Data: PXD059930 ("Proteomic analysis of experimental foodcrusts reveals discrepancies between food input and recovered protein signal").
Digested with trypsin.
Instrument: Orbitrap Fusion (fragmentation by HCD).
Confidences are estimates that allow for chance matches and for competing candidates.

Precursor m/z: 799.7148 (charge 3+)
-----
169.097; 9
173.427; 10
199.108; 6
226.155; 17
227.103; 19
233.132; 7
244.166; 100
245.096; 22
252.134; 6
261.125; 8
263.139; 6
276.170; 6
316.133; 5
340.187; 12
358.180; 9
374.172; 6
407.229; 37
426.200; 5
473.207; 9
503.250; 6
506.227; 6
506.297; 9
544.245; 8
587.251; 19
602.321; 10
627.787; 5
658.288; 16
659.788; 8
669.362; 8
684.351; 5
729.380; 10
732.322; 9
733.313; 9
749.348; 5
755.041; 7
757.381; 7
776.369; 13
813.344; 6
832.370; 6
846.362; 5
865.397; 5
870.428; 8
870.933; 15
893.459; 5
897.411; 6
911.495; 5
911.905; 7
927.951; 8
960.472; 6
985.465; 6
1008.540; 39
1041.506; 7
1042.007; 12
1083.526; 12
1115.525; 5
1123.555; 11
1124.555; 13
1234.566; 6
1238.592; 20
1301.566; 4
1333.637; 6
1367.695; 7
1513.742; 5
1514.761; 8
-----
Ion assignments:
mz,ion
244.166,y(2) +PK
407.229,y(3) +Y
506.297,y(4) +V
669.362,y(5) +Y
911.495,y(7) +EL
1008.540,y(8) +P
1238.592,y(10) +DD
1513.742,y(12) +FK
757.381,y(12)++
870.428,y(14)++ +PE
1041.506,y(17)++ +IDN
169.097,b(2) +AP
316.133,b(3) +M[Oxidation]
544.245,b(5) +ID
658.288,b(6) +N
226.155,y(2)-H2O
252.134,b(3)-CH4SO
199.108,PE-CO internal
227.103,PE internal
233.132,M[Oxidation]I-CO internal
245.096,PM[Oxidation] internal
261.125,M[Oxidation]I internal
263.139,YV internal
276.170,FK internal
340.187,PEL internal
358.180,PM[Oxidation]I internal
374.172,PEF internal
426.200,YVY internal
473.207,PM[Oxidation]ID internal
503.250,PELY internal
506.227,FKDD internal
587.251,PM[Oxidation]IDN internal
602.321,PELYV internal
732.322,PEFKDD internal
870.933,y(14)++ isotope
1042.007,y(17)++ isotope
Best match: APM[Oxidation]IDNPEFKDDPELYVYPK
Estimated confidence: almost certain
Other contenders: none in contention
Elemental formula: C110H161N23O35S
Calculated mass: 2396.1246 Da
Protein match: Calreticulin (O81919)
Order not fixed by the main ion series: A1-P2, I4-D5, P7-E8, F9-K10, E14-L15, P19-K20